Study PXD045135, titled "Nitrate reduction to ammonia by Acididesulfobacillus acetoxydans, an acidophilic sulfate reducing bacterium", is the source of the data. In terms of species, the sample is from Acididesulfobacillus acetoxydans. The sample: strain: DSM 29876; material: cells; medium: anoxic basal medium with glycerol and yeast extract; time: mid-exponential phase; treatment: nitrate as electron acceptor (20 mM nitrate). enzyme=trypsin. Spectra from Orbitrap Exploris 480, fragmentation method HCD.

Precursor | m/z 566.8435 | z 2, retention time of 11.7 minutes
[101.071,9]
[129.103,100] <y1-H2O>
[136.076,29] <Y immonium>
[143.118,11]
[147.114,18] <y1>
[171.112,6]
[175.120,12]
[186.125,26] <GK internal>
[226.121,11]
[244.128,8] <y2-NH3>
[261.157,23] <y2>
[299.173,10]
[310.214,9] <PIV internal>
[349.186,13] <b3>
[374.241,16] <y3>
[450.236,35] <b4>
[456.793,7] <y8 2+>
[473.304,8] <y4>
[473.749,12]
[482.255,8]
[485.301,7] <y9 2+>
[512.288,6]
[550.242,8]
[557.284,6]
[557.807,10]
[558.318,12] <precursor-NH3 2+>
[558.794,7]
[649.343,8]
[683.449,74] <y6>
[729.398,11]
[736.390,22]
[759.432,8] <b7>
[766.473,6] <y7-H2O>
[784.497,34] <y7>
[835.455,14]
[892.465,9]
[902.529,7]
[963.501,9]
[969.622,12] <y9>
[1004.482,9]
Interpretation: YGKTPIVLNK
Estimated probability: 0.99
Modified residues: none | Calculated mass: 1131.6652 Da | Error: +6.4 ppm | Matched intensity: 68% | Backbone bonds with an ion: 8 of 9 | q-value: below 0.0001 | From protein: Dipicolinic acid synthetase, A subunit (DEACI_0973, A0A8S0WQB5) | Location: 82-91 | Protein's organism: Acididesulfobacillus acetoxydans | Order taken from the database: P5-I6